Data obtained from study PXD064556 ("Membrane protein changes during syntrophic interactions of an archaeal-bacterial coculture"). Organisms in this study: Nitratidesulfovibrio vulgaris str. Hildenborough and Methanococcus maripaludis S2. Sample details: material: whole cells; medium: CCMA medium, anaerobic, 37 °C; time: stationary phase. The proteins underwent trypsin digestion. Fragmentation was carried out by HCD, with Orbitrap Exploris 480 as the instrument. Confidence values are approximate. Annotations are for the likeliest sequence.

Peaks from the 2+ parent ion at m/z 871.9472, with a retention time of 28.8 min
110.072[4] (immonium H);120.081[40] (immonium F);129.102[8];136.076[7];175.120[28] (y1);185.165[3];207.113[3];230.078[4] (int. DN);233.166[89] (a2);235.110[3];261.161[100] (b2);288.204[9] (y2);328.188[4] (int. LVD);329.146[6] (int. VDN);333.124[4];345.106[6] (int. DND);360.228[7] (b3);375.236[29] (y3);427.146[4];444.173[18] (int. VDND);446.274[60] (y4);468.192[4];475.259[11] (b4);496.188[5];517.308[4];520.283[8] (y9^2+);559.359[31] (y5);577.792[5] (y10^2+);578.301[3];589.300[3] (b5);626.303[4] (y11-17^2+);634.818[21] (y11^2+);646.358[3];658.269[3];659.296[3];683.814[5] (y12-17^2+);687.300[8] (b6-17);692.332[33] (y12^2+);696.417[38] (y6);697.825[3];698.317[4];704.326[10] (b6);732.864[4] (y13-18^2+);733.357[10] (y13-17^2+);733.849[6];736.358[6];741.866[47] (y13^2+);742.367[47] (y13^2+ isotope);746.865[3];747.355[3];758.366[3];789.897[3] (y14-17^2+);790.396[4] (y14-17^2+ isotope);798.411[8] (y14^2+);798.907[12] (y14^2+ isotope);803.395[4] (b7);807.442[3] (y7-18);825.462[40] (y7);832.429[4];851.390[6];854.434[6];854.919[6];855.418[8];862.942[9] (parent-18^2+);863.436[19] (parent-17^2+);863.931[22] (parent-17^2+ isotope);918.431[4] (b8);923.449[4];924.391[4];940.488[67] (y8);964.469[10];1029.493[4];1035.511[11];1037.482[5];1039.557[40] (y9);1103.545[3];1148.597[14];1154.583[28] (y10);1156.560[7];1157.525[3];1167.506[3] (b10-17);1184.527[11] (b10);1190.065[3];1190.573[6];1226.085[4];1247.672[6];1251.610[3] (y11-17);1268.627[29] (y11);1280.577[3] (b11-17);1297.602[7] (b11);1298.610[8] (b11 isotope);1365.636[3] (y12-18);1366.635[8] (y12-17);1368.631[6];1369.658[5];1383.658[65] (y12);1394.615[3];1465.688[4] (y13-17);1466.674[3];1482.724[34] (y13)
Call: FLVDNDVDEHIASIR
ID confidence: 0.99
Not ruled out: none found
Mods: none | Elemental formula: C76H119N21O26 | Precursor mass error: +9.4 ppm | Matched intensity: 84% | Backbone bonds with an ion: 14 of 14 | From protein: Aminotransferase, classes I and II (DVU_2364, Q729I6)